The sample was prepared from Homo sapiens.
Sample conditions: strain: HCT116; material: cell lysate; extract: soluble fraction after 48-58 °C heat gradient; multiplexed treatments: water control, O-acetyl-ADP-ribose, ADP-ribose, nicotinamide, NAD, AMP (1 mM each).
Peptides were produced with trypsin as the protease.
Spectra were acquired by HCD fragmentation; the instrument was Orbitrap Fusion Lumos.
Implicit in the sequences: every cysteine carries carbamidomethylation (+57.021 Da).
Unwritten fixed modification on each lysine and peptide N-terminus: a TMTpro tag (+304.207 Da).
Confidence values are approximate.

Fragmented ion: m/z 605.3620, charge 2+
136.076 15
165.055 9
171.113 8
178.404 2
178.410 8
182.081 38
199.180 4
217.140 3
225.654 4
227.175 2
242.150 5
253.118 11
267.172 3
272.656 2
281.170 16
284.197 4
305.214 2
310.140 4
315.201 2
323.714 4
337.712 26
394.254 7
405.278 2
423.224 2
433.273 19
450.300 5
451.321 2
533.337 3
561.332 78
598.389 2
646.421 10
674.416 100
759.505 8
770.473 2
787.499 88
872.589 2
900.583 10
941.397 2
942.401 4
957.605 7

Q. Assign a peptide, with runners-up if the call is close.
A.
1. QQLLIGAY: 0.99

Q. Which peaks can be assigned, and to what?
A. 674.416 b3+, 787.499 b4+, 561.332 b2+, 182.081 y1+, 433.273 b1+, 136.076 immonium Y, 253.118 y2+, 900.583 b5+, 646.421 a3+, 171.113 internal IG, 759.505 a4+, 957.605 b6+, 242.150 internal QL, 199.180 internal LL-CO, 310.140 y3+, 284.197 internal LIG, 533.337 a2+, 872.589 a5+, 227.175 internal LL, 423.224 y4+, 770.473 b4-NH3+, 305.214 intact tag, 405.278 a1+

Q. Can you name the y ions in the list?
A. y1, y2, y3 and y4.

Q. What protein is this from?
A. T-complex protein 1 subunit eta (CCT7, Q99832), residues 431 to 438.